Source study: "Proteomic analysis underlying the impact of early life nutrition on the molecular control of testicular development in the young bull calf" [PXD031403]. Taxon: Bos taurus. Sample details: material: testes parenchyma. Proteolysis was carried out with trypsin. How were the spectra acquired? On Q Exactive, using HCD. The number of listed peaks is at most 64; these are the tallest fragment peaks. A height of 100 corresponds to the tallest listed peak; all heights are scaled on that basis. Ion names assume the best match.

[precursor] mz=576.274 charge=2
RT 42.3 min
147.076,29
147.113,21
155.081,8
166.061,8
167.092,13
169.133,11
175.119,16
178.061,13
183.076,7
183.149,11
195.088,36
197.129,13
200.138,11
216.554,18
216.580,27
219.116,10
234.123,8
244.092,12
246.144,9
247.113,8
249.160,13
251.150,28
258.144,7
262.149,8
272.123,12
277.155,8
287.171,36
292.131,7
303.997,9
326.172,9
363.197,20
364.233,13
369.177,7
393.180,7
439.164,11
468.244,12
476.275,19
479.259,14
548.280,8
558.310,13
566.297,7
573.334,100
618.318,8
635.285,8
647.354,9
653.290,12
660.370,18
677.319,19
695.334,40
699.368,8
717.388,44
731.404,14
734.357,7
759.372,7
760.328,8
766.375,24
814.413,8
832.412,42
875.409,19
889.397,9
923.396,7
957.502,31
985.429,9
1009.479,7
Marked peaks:
147.076,y1
246.144,y2
393.180,y3
272.123,b3
369.177,b4
468.244,b5
759.372,b7
First choice: VGDPVYQM(+15.99)VQ
Estimated confidence: strong
Formula: C50H78N12O17S | Backbone bonds with an ion: 6 of 9 | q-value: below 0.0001 | Protein: Mitochondrial amidoxime reducing component 2 (MTARC2, Q1LZH1) | Neutral mass: 1150.533 Da
Further peaks fit a co-eluting peptide: IHIDSEAQDGSPLTSR, 3+, precursor 575.95. Ions: y1 175.119, b2 251.150, y2 262.149, y3 363.197, b3 364.233, b4 479.259, b5 566.297, y5 573.334, y6 660.370, b6 695.334, y7 717.388, b7 766.375, y8 832.412